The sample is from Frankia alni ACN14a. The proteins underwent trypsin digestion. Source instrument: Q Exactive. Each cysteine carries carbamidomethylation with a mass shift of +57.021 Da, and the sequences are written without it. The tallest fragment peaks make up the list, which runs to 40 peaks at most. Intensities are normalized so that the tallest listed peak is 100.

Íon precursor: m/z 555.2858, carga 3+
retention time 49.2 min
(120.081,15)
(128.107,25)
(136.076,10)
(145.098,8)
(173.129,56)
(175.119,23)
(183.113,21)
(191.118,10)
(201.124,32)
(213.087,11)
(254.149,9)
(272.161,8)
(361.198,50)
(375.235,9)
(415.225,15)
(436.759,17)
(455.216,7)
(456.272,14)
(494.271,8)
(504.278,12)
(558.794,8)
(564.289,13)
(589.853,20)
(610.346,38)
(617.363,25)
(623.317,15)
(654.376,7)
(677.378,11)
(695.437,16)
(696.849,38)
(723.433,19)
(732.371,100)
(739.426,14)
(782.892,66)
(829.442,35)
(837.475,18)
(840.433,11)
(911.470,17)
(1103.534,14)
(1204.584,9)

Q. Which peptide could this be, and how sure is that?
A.
1. VTAFEEDRLIEWR (prob. 0.99)

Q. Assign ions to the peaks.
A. 120.081 imm F, 173.129 a2, 175.119 y1, 183.113 b2-H2O, 201.124 b2, 254.149 b3-H2O, 272.161 b3, 361.198 y2, 436.759 y6^2, 494.271 y7^2, 558.794 y8^2, 623.317 y9^2, 696.849 y10^2, 732.371 y11^2, 782.892 y12^2
Another precursor seems to contribute: RLWPGLNPDLEVTR (3+), giving 375.235 y3, 456.272 b3, 504.278 y4, 610.346 b5, 617.363 y5, 723.433 b6, 829.442 y7, 837.475 b7